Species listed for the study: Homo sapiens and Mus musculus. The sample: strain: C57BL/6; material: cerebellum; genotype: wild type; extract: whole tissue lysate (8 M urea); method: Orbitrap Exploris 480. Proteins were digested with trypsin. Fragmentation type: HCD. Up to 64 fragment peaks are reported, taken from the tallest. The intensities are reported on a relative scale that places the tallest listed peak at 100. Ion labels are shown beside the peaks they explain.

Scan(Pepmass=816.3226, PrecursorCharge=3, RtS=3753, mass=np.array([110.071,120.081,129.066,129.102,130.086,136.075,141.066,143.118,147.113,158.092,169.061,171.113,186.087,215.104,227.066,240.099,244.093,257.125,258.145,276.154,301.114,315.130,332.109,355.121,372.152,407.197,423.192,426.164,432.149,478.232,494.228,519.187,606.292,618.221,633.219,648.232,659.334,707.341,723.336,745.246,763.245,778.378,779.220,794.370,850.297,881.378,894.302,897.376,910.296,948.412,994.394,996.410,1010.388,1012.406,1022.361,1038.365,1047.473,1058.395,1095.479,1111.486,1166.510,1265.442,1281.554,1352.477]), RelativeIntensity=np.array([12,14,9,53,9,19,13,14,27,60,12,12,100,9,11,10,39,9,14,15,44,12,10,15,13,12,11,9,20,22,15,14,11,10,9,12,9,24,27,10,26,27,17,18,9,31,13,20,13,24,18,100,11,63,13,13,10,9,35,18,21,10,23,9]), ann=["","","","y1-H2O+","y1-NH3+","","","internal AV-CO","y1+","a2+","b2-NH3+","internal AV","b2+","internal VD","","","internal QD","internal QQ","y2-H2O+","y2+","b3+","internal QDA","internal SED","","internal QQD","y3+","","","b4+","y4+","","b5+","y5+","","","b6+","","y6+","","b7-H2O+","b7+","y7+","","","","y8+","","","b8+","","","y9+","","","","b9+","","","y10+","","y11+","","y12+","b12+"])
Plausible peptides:
* NADMSEDM[Oxidation]QQDAVDCATQAMEK, near certain, 98%
Mass error: +2.7 ppm
Matched intensity: 66%
Protein match: Dynein light chain 2, cytoplasmic (DYNLL2, Q96FJ2)
Organism: Homo sapiens
Precursor neutral mass: 2445.946 Da